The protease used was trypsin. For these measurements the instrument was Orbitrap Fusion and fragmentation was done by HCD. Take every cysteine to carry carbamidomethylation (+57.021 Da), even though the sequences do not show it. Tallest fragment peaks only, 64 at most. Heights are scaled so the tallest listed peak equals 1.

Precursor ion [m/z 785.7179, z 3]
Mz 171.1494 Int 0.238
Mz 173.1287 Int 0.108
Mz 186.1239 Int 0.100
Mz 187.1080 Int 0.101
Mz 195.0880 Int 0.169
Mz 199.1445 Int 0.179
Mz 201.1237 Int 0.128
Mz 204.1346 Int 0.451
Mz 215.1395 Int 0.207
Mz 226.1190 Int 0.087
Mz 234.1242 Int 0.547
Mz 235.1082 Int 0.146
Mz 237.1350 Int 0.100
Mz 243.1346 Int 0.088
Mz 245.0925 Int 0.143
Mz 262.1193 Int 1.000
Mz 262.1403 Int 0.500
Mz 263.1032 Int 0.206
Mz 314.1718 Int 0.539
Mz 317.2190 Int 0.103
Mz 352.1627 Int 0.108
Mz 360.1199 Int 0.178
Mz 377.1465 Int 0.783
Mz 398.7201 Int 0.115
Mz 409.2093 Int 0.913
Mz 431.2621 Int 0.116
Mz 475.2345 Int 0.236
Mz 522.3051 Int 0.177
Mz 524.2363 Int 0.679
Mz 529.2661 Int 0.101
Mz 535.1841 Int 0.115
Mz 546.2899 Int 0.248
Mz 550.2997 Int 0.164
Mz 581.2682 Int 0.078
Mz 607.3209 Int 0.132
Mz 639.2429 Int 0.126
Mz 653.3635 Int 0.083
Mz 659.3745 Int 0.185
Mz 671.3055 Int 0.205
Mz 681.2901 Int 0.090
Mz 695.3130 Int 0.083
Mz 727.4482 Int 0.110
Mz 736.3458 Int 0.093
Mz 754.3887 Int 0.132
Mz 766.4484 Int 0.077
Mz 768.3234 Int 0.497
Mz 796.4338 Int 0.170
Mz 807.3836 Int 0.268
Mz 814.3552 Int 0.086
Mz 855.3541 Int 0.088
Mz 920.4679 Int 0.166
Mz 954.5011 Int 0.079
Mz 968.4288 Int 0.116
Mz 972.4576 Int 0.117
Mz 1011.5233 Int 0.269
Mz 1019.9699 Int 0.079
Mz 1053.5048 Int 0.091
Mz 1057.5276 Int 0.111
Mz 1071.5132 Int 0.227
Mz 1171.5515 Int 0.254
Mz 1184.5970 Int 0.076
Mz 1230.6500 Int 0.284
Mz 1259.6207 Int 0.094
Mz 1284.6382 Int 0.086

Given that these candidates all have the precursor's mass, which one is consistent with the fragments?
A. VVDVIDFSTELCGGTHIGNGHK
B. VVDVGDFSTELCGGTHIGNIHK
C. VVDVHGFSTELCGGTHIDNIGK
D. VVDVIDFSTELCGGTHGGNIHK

C.

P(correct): 99%
Ion assignments: 171.1494: a2; 186.1239: y2-H2O; 187.1080: y2-NH3; 199.1445: b2; 204.1346: y2; 314.1718: b3; 317.2190: y3; 352.1627: int DVH; 398.7201: y7²⁺; 431.2621: y4; 522.3051: a5; 529.2661: y5-NH3; 546.2899: y5; 550.2997: b5; 607.3209: b6; 659.3745: y6; 754.3887: b7; 796.4338: y7; 954.5011: y9; 1011.5233: y10; 1019.9699: b19²⁺; 1053.5048: b10-H2O; 1071.5132: b10; 1171.5515: y11; 1184.5970: b11; 1284.6382: y12